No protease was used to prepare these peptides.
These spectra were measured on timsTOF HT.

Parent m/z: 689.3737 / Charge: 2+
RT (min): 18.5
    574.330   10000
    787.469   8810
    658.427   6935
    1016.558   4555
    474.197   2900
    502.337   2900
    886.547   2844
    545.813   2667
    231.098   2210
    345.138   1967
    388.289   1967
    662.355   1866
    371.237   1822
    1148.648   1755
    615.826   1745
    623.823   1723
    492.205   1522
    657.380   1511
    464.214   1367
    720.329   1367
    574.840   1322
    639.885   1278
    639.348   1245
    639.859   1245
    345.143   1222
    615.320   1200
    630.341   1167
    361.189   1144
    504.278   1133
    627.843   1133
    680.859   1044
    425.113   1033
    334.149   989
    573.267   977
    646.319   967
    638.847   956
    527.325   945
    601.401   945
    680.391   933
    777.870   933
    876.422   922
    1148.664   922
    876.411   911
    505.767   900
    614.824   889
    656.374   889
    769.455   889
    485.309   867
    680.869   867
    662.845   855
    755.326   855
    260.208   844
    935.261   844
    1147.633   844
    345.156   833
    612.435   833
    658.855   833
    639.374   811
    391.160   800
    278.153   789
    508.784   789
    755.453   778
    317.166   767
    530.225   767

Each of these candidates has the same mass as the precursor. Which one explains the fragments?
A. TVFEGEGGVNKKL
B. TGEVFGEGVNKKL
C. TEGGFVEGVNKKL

Candidate C, TEGGFVEGVNKKL. Matched ions (b and y): 8 for A, 10 for B and 16 for C.

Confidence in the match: near certain
Assignments:
388.289,y(3)
502.337,y(4)
601.401,y(5)
658.427,y(6)
787.469,y(7)
886.547,y(8)
545.813,y(10)^2+
1147.633,y(11)
574.330,y(11)^2+
638.847,y(12)^2+
231.098,b(2)
345.143,b(4)
492.205,b(5)
720.329,b(7)
876.411,b(9)
623.823,b(12)^2+
485.309,y(4)-NH3
769.455,y(7)-H2O
1016.558,y(9)-NH3
508.784,y(9)-NH3^2+
630.341,y(12)-NH3^2+
474.197,b(5)-H2O
573.267,b(6)-H2O
614.824,b(12)-H2O^2+
615.320,b(12)-NH3^2+
464.214,a(5)
680.859,parent-NH3^2+
361.189,internal GGFV
391.160,internal EGGF
615.826,b(12)-NH3^2+ 13C
639.348,y(12)^2+ 13C